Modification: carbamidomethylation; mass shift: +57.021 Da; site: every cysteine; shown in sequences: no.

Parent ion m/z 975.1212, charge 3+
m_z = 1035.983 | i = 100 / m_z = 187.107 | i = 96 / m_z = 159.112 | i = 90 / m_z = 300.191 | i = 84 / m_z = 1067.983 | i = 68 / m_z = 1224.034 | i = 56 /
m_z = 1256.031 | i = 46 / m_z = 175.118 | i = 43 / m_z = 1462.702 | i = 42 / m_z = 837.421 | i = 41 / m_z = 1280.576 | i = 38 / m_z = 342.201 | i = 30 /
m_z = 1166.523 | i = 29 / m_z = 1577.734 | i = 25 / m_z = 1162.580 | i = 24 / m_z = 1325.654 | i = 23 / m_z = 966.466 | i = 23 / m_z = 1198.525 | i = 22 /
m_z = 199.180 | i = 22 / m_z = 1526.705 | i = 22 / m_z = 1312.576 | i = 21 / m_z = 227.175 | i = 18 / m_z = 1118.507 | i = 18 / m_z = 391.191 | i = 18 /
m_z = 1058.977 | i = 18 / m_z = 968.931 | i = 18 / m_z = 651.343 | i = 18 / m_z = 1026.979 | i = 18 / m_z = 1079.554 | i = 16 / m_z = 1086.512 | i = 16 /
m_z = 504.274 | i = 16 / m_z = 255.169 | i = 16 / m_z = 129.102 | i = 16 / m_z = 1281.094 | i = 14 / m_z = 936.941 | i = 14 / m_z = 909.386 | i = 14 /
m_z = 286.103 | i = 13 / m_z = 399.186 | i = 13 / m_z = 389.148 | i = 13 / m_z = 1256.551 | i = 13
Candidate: SVILDCTPTGTHDHYM[Oxidation]LEWFLTDR - secure, 99%
Mods: oxidation on M16
Precursor mass error: +3.5 ppm
Intensity explained: 89%
Cleavages seen: 15 of 23
Measured neutral mass: 2922.342 Da
Residues whose order the peaks leave open: S1-V2, P8-T9, G10-D13, H14-M16, T22-D23
Annotated peaks: a2 159.11, y1 175.12, b2 187.11, int IL-CO 199.18, int IL 227.18, b3 300.19, int ILD 342.20, int LDC 389.15, y3 391.19, y4 504.27, y5 651.34, y6 837.42, y7 966.47, y15++ 968.93, y17-CH4SO++ 1035.98, y17-H2O++ 1058.98, y17++ 1067.98, y8 1079.55, y18-CH4SO++ 1086.51, y18++ 1118.51, y9-CH4SO 1162.58, y19-CH4SO++ 1166.52, y19++ 1198.53, y20-CH4SO++ 1224.03, y20++ 1256.03, y21-CH4SO++ 1280.58, y21++ 1312.58, y10-CH4SO 1325.65, y11-CH4SO 1462.70, y11 1526.71, y12-CH4SO 1577.73

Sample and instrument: The analysed material came from Homo sapiens. Digestion: trypsin. The peptide ions were fragmented by HCD.